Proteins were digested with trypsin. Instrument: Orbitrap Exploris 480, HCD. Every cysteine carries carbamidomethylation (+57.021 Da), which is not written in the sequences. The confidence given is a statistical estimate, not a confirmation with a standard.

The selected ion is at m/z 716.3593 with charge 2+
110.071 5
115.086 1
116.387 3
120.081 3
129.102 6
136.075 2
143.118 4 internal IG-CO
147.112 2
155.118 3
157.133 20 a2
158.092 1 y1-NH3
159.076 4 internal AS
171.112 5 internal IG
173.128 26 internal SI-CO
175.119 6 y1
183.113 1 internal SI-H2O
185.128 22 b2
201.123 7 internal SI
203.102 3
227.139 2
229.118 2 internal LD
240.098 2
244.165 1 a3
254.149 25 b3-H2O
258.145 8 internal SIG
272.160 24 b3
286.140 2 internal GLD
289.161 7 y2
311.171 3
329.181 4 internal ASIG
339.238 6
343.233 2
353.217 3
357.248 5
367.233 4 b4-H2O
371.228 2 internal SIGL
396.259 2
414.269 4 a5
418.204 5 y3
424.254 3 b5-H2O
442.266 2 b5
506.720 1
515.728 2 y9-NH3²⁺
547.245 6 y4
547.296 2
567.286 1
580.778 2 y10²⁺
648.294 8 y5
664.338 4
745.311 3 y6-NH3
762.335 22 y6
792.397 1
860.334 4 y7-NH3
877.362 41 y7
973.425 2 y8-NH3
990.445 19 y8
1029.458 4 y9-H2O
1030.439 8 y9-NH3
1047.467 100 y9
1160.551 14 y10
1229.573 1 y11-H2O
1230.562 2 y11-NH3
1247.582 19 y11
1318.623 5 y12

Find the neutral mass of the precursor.
It is 1430.704 Da, since (m/z − 1.00728) × 2 gives that value.

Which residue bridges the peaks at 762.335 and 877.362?
Peak-to-peak difference 115.027; matches aspartate (D), residue mass 115.027.

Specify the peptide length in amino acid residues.
Number of residues: 13.

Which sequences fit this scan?
LASIGLDNTEENR, 99%

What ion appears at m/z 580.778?
m/z 580.778 is assigned as y10²⁺, that is, the last 10 residues (IGLDNTEENR), charge 2+.

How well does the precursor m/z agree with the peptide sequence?
Compared with the calculated m/z (716.3573), the error amounts to +2.7 ppm.

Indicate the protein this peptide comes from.
Fructose-bisphosphate aldolase (BnaC02g33660D, A0A078HKF7, Brassica napus), residues 74 to 86 (other genes whose proteins hold it: 1).